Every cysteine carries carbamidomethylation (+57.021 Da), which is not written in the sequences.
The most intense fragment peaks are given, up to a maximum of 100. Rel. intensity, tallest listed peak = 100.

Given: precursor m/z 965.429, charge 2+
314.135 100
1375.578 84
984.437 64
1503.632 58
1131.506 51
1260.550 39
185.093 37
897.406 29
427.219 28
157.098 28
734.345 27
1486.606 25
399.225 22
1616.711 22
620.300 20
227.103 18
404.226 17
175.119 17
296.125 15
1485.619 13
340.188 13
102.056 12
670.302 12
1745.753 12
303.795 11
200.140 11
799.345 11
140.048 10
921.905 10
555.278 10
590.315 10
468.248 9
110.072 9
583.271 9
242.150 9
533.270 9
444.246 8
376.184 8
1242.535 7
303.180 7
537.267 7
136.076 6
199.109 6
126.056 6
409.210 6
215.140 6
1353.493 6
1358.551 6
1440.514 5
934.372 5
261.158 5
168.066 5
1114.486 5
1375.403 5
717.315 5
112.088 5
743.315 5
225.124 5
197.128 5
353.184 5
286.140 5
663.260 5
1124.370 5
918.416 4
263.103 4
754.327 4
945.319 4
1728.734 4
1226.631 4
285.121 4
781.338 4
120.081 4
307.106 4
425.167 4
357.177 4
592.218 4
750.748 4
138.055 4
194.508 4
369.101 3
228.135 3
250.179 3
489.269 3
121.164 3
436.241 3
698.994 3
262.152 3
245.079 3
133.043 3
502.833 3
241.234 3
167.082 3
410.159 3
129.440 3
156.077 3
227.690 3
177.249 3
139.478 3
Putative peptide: SPELQDEFSYNSETQR
Chance of being right: 99%
Monoisotopic mass: 1928.8388 Da | Cleavages seen: 15 of 15 | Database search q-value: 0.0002 | Measured neutral mass: 1928.843 Da | Order not fixed by the main ion series: none
Ion assignments: 175.119 = y1 | 303.180 = y2 | 404.226 = y3 | 533.270 = y4 | 620.300 = y5 | 734.345 = y6 | 897.406 = y7 | 984.437 = y8 | 1131.506 = y9 | 1260.550 = y10 | 1375.578 = y11 | 1503.632 = y12 | 1616.711 = y13 | 1745.753 = y14 | 921.905 = y15^2+ | 185.093 = b2 | 314.135 = b3 | 427.219 = b4 | 555.278 = b5 | 670.302 = b6 | 799.345 = b7 | 717.315 = y6-NH3 | 1114.486 = y9-NH3 | 1242.535 = y10-H2O | 1358.551 = y11-NH3 | 1485.619 = y12-H2O | 1486.606 = y12-NH3 | 743.315 = y12-H2O^2+ | 1728.734 = y14-NH3 | 167.082 = b2-H2O | 296.125 = b3-H2O | 409.210 = b4-H2O | 537.267 = b5-H2O | 781.338 = b7-H2O | 157.098 = a2 | 286.140 = a3 | 399.225 = a4 | 199.109 = internal-PE-CO | 227.103 = internal-PE | 242.150 = internal-LQ | 245.079 = internal-DE | 340.188 = internal-PEL | 357.177 = internal-LQD | 468.248 = internal-PELQ | 583.271 = internal-PELQD | 102.056 = imm. E | 112.088 = imm. R-NH3 | 120.081 = imm. F | 136.076 = imm. Y

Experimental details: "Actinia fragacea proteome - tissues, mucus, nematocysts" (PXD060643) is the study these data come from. Sample organism: Actinia fragacea. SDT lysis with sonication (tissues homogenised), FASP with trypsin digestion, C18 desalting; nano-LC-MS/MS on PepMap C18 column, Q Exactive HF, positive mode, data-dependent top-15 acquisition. Sample details: extract: SDT buffer protein extract, trypsin digest. Digestion was done with trypsin. MS instrument: Q Exactive HF | fragmentation: HCD.